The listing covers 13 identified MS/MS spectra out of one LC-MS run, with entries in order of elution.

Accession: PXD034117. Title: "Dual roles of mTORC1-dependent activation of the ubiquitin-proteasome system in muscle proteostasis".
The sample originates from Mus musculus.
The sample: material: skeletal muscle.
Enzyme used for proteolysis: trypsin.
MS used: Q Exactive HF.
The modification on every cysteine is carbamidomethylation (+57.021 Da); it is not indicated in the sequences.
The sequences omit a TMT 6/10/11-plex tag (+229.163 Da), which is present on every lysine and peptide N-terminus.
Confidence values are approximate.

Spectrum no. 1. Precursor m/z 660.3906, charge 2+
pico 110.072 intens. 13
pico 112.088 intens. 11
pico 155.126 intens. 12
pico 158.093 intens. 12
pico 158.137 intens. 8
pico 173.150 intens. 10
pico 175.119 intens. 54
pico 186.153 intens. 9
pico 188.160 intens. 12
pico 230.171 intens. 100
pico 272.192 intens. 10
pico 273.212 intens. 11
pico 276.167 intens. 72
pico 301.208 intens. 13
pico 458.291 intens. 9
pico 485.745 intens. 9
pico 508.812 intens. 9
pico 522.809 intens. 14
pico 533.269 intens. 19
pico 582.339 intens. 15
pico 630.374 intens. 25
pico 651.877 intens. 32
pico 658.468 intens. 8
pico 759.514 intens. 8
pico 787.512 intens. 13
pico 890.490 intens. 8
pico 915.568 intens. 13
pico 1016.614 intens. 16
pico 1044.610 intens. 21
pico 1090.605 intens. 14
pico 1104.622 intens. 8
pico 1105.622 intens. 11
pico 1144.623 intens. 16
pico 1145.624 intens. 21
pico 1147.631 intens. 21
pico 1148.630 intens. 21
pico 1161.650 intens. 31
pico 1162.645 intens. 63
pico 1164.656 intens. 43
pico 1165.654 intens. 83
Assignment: AKEQETR, 99%
PTMs: only the fixed ones; Precursor error: +4.2 ppm; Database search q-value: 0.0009; Species: Mus musculus
Peak assignments: 175.119 y1, 276.167 y2, 533.269 y4, 301.208 b1, 658.468 b2, 787.512 b3, 915.568 b4, 458.291 b4(2+), 1044.610 b5, 522.809 b5(2+), 158.093 y1-NH3, 273.212 a1, 759.514 a3, 1016.614 a5, 651.877 prec-NH3(2+), 112.088 R-NH3 immonium, 230.171 tag ion

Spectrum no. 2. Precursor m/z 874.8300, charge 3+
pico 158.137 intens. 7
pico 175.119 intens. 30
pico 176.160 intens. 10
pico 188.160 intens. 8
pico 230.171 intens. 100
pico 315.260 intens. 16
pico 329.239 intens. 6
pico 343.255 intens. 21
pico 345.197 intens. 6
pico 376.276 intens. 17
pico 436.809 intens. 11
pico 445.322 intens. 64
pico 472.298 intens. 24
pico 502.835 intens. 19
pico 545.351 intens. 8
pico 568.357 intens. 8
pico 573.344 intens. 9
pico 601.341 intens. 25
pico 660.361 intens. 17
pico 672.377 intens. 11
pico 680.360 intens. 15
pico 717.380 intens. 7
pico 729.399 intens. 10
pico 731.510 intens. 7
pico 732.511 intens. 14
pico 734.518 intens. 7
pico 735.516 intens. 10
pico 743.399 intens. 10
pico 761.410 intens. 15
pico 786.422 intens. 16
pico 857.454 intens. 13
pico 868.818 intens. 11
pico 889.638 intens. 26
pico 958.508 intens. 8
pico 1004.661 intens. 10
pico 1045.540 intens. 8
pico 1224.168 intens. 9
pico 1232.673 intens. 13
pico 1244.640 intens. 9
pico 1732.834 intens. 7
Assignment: LEEAGGATSAQVEM[+15.9949]NKKR, 90%
PTMs: oxidation on M14; Precursor error: +10.1 ppm; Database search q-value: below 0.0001; Species: Mus musculus
Peak assignments: 175.119 y1, 889.638 y3, 445.322 y3(2+), 343.255 b1, 472.298 b2, 601.341 b3, 672.377 b4, 729.399 b5, 786.422 b6, 857.454 b7, 958.508 b8, 1045.540 b9, 1244.640 b11, 436.809 y3-NH3(2+), 315.260 a1, 573.344 a3, 868.818 prec-H2O(3+), 230.171 tag ion

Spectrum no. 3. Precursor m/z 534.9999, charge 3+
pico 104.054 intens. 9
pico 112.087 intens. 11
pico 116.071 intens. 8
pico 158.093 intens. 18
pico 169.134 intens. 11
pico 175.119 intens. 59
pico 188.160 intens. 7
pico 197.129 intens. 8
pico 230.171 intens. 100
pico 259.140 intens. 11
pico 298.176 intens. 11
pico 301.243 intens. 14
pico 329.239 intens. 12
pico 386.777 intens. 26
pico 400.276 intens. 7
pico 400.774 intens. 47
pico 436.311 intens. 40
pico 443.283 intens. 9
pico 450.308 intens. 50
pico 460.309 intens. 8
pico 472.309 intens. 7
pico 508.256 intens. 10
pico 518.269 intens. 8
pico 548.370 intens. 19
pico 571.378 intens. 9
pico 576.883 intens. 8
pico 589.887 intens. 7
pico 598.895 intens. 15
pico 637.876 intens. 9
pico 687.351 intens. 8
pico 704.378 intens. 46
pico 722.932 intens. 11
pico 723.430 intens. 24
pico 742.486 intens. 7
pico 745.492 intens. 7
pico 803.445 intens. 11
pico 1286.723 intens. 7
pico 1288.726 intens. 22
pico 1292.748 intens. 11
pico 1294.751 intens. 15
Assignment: VNKVPVTMTR, 99%
PTMs: only the fixed ones; Precursor error: +5.4 ppm; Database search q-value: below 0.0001; Species: Mus musculus
Peak assignments: 175.119 y1, 508.256 y4, 704.378 y6, 803.445 y7, 637.876 y9(2+), 329.239 b1, 443.283 b2, 400.774 b3(2+), 450.308 b4(2+), 548.370 b6(2+), 598.895 b7(2+), 158.093 y1-NH3, 259.140 y2-NH3, 687.351 y6-NH3, 589.887 b7-H2O(2+), 301.243 a1, 169.134 internal-VP-CO, 197.129 internal-VP, 298.176 internal-PVT, 472.309 internal-NK, 571.378 internal-NKV, 104.054 M immonium, 112.087 R-NH3 immonium, 230.171 tag ion

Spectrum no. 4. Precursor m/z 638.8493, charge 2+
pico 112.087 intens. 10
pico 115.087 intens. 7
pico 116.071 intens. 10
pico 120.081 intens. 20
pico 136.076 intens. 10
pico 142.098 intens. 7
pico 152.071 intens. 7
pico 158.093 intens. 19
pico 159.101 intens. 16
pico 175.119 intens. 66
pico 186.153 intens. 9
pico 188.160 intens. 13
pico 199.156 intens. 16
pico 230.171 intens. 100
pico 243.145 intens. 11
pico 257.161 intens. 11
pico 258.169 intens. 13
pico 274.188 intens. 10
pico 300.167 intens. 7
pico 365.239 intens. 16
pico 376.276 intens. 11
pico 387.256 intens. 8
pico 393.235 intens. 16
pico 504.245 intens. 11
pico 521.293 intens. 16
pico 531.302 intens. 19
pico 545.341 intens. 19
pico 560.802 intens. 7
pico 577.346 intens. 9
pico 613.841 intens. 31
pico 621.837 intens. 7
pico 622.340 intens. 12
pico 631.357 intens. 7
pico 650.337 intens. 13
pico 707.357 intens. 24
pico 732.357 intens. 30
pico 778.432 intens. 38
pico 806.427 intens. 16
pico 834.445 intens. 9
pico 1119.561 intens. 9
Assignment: NCIDITGVR, 99%
PTMs: only the fixed ones; Precursor error: +2.5 ppm; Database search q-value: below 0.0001; Species: Mus musculus
Peak assignments: 175.119 y1, 274.188 y2, 545.341 y5, 504.245 b2, 732.357 b4, 158.093 y1-NH3, 257.161 y2-NH3, 112.087 R-NH3 immonium, 230.171 tag ion

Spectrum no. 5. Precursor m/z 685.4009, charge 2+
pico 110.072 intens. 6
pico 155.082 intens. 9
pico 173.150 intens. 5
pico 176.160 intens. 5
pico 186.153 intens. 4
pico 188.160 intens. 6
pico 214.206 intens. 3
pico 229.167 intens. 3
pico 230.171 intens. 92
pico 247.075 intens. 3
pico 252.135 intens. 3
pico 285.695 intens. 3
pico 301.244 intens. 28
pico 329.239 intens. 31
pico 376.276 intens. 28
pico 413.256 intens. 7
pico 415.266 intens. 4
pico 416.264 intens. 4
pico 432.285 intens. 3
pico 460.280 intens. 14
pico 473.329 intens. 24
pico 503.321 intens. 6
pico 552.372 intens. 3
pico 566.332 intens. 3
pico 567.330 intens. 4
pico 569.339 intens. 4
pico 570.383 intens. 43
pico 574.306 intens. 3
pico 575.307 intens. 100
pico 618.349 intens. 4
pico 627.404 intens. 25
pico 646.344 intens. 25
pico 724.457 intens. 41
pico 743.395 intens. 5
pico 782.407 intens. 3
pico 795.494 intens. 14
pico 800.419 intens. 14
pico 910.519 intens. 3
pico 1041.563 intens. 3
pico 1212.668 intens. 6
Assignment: VMDAPGPPK, 99%
PTMs: only the fixed ones; Precursor error: +2.3 ppm; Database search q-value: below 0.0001; Species: Mus musculus
Peak assignments: 376.276 y1, 473.329 y2, 570.383 y3, 627.404 y4, 724.457 y5, 795.494 y6, 910.519 y7, 1041.563 y8, 329.239 b1, 460.280 b2, 575.307 b3, 646.344 b4, 743.395 b5, 800.419 b6, 552.372 y3-H2O, 782.407 b6-H2O, 301.244 a1, 432.285 a2, 618.349 a4, 155.082 internal-PG, 247.075 internal-MD, 252.135 internal-PGP, 230.171 tag ion

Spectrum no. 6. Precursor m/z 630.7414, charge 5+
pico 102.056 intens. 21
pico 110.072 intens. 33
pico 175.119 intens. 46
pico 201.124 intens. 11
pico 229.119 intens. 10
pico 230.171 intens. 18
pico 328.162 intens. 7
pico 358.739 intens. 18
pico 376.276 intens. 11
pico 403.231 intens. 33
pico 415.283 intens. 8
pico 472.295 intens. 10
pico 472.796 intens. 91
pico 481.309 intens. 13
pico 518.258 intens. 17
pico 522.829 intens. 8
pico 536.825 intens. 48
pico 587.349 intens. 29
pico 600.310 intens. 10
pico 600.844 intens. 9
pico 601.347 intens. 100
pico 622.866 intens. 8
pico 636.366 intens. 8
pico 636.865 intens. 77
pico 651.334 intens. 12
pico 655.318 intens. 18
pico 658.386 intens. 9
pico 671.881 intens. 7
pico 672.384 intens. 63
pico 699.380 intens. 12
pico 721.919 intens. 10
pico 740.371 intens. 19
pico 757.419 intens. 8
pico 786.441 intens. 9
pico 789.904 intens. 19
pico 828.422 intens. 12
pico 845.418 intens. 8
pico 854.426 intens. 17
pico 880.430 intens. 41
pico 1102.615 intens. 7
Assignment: KEIDQEAAVEVSQLRDPQHDLDR, 99%
PTMs: only the fixed ones; Precursor error: +6.0 ppm; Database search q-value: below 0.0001; Species: Mus musculus
Peak assignments: 175.119 y1, 403.231 y3, 518.258 y4, 655.318 y5, 328.162 y5(2+), 880.430 y7, 740.371 y12(2+), 789.904 y13(2+), 854.426 y14(2+), 358.739 b2(2+), 415.283 b3(2+), 472.796 b4(2+), 536.825 b5(2+), 601.347 b6(2+), 636.865 b7(2+), 672.384 b8(2+), 721.919 b9(2+), 786.441 b10(2+), 757.419 b16(3+), 845.418 y14-H2O(2+), 201.124 internal-ID-CO, 229.119 internal-ID, 102.056 E immonium, 110.072 H immonium, 230.171 tag ion

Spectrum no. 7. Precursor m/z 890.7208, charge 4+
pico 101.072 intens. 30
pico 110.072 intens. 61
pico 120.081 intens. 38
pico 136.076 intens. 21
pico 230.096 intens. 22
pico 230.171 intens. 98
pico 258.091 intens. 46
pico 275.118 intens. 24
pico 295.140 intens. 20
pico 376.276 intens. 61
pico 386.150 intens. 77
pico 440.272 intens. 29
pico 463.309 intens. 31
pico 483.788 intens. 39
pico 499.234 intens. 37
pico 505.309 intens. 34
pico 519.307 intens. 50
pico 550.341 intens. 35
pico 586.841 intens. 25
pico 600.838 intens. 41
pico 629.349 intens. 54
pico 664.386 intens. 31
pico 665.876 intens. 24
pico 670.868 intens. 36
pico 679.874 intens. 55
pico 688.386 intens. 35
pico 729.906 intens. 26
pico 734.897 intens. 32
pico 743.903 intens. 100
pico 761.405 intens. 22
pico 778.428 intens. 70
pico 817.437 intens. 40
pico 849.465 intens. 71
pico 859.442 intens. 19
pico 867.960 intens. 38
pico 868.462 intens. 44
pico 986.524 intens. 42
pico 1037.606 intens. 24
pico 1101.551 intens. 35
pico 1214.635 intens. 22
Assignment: KYESAYGTQFTPCQLLLDHANNSSK, 99%
PTMs: only the fixed ones; Precursor error: +4.4 ppm; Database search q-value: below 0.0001; Species: Mus musculus
Peak assignments: 376.276 y1, 463.309 y2, 550.341 y3, 664.386 y4, 778.428 y5, 849.465 y6, 986.524 y7, 1101.551 y8, 1214.635 y9, 440.272 b3(2+), 483.788 b4(2+), 1037.606 b5, 519.307 b5(2+), 600.838 b6(2+), 629.349 b7(2+), 679.874 b8(2+), 743.903 b9(2+), 817.437 b10(2+), 867.960 b11(2+), 761.405 y5-NH3, 670.868 b8-H2O(2+), 734.897 b9-H2O(2+), 859.442 b11-NH3(2+), 230.096 internal-PC-CO, 258.091 internal-PC, 386.150 internal-PCQ, 499.234 internal-PCQL, 101.072 Q immonium, 110.072 H immonium, 120.081 F immonium, 136.076 Y immonium, 230.171 tag ion, 868.462 b11(2+) M+1

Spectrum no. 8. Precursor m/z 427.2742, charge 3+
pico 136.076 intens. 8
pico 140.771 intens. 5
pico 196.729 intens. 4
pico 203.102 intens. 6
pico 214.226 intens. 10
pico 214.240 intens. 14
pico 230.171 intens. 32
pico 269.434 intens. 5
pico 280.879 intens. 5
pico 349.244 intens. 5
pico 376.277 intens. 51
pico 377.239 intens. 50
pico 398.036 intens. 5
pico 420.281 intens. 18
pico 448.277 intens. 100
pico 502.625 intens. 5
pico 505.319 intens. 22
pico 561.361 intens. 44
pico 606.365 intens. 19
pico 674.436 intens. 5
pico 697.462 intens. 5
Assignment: FAILTEK, 99%
PTMs: only the fixed ones; Precursor error: +4.3 ppm; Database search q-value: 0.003; Species: Mus musculus
Peak assignments: 376.277 y1, 505.319 y2, 606.365 y3, 377.239 b1, 448.277 b2, 561.361 b3, 349.244 a1, 420.281 a2, 230.171 tag ion

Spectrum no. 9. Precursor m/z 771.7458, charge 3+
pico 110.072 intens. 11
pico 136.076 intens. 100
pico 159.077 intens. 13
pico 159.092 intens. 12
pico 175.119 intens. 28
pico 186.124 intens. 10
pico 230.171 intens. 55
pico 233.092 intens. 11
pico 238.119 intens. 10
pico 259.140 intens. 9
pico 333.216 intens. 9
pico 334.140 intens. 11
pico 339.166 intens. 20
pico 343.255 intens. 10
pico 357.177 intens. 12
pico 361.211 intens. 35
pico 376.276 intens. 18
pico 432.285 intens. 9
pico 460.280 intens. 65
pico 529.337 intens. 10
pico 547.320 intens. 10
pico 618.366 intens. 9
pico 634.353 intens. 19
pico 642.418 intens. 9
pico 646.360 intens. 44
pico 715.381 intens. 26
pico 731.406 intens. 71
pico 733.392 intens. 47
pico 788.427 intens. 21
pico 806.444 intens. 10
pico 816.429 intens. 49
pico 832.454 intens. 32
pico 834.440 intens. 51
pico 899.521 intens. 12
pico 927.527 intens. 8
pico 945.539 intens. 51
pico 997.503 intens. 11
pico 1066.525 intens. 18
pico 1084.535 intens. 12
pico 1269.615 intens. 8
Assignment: MVWSTYSANVLTPSATVTR, 99%
PTMs: only the fixed ones; Precursor error: +5.1 ppm; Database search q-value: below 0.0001; Species: Mus musculus
Peak assignments: 175.119 y1, 547.320 y5, 634.353 y6, 731.406 y7, 832.454 y8, 945.539 y9, 361.211 b1, 460.280 b2, 646.360 b3, 733.392 b4, 834.440 b5, 997.503 b6, 1084.535 b7, 1269.615 b9, 259.140 y2-NH3, 927.527 y9-H2O, 715.381 b4-H2O, 816.429 b5-H2O, 1066.525 b7-H2O, 333.216 a1, 432.285 a2, 618.366 a3, 806.444 a5, 159.077 internal-SA, 357.177 internal-TPSA, 136.076 Y immonium, 159.092 W immonium, 230.171 tag ion

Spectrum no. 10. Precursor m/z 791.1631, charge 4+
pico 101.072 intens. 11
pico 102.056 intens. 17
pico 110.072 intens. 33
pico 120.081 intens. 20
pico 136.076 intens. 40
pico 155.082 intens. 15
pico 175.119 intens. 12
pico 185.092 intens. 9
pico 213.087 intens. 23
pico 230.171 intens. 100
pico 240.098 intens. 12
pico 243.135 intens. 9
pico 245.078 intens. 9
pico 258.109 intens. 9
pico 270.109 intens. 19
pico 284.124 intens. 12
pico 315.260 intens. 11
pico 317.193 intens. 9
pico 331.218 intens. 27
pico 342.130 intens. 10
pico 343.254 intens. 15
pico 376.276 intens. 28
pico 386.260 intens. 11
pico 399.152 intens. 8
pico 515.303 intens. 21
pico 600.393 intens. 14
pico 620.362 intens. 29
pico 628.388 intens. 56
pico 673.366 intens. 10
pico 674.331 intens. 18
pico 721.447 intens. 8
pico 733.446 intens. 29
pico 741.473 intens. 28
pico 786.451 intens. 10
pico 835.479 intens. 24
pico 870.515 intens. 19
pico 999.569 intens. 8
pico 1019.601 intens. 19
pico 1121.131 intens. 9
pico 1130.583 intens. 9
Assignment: TPSLLEQEVKPSTELEYLGPDEND, 90%
PTMs: only the fixed ones; Precursor error: +5.2 ppm; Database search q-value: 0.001; Species: Mus musculus
Peak assignments: 331.218 b1, 515.303 b3, 628.388 b4, 741.473 b5, 870.515 b6, 999.569 b14(2+), 600.393 a4, 270.109 internal-GPD, 342.130 internal-PDE, 399.152 internal-GPDE, 101.072 Q immonium, 102.056 E immonium, 136.076 Y immonium, 230.171 tag ion

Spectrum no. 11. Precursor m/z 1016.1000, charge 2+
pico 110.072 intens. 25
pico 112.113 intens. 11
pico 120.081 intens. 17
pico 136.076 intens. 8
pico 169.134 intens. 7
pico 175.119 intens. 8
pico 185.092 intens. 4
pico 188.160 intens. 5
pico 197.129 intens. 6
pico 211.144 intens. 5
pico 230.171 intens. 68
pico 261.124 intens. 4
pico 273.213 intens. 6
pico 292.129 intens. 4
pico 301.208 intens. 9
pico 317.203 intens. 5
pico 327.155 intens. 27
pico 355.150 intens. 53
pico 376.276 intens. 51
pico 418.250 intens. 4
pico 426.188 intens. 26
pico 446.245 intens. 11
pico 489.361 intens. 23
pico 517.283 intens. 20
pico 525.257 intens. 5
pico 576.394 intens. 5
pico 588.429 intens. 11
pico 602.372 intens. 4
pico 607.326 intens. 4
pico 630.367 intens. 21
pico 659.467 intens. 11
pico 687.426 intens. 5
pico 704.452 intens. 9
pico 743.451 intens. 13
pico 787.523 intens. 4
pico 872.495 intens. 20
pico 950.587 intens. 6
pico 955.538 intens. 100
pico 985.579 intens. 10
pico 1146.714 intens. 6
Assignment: SEALLELVQDQSLK, 99%
PTMs: only the fixed ones; Precursor error: +9.3 ppm; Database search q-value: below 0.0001; Species: Mus musculus
Peak assignments: 376.276 y1, 489.361 y2, 576.394 y3, 704.452 y4, 317.203 b1, 446.245 b2, 517.283 b3, 630.367 b4, 743.451 b5, 872.495 b6, 985.579 b7, 687.426 y4-NH3, 418.250 a2, 602.372 a4, 230.171 tag ion

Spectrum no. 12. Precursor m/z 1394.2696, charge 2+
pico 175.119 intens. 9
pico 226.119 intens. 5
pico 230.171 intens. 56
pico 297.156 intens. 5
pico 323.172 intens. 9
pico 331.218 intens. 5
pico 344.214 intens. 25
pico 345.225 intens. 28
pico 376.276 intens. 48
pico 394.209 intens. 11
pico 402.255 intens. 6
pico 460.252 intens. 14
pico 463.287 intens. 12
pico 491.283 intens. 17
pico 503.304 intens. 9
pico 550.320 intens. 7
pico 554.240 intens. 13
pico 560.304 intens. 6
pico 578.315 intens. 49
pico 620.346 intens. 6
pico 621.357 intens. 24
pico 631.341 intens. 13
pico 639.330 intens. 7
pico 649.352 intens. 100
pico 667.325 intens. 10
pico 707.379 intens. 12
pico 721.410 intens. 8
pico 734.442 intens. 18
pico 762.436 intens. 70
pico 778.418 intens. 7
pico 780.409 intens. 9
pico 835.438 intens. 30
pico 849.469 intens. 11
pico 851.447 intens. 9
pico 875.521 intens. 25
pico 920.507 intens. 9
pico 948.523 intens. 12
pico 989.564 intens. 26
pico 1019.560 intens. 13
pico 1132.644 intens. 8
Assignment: NFSAIINPPQACILAIGASEDK, 99%
PTMs: only the fixed ones; Precursor error: +7.3 ppm; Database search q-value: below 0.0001; Species: Mus musculus
Peak assignments: 376.276 y1, 620.346 y3, 707.379 y4, 778.418 y5, 835.438 y6, 948.523 y7, 1019.560 y8, 1132.644 y9, 344.214 b1, 491.283 b2, 578.315 b3, 649.352 b4, 762.436 b5, 875.521 b6, 989.564 b7, 560.304 b3-H2O, 631.341 b4-H2O, 463.287 a2, 550.320 a3, 621.357 a4, 734.442 a5, 226.119 internal-PQ, 297.156 internal-PQA, 323.172 internal-PPQ, 394.209 internal-PPQA, 554.240 internal-PPQAC, 667.325 internal-PPQACI, 230.171 tag ion

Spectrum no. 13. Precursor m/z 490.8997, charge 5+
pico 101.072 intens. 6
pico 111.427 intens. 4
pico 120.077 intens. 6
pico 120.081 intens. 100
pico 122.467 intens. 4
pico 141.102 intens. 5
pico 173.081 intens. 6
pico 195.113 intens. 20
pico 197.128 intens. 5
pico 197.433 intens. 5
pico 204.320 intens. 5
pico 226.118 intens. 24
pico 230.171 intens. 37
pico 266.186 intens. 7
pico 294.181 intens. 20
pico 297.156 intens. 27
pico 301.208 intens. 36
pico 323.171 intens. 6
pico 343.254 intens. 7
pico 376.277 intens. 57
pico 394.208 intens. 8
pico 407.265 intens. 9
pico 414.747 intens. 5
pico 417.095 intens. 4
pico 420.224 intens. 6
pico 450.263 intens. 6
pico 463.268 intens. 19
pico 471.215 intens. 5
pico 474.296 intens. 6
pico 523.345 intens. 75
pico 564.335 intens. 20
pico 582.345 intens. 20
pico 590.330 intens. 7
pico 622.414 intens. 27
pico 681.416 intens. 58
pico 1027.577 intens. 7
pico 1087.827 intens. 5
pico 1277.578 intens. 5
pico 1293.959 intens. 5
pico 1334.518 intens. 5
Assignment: APPSVFAQVPQAPPVLVFK, 90%
PTMs: only the fixed ones; Precursor error: +4.8 ppm; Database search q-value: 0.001; Species: Mus musculus
Peak assignments: 376.277 y1, 523.345 y2, 622.414 y3, 301.208 b1, 582.345 b4, 681.416 b5, 1027.577 b8, 564.335 b4-H2O, 195.113 internal-PP, 197.128 internal-VP, 226.118 internal-PQ, 294.181 internal-PPV, 297.156 internal-PQA, 394.208 internal-PQAP, 407.265 internal-PPVL, 590.330 internal-PQAPPV, 101.072 Q immonium, 120.081 F immonium, 230.171 tag ion